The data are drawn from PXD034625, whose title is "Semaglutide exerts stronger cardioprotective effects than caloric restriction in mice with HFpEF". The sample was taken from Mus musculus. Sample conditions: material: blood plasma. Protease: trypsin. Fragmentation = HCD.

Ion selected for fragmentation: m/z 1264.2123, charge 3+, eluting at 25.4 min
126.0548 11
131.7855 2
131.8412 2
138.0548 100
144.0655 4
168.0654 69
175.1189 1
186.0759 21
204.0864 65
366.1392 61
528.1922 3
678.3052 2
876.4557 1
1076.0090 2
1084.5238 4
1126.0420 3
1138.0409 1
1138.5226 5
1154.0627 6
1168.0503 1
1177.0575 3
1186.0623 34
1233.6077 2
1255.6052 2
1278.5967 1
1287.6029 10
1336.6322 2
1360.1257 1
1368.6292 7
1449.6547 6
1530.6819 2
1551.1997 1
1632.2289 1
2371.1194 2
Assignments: nothing assigned
Best candidate: unknown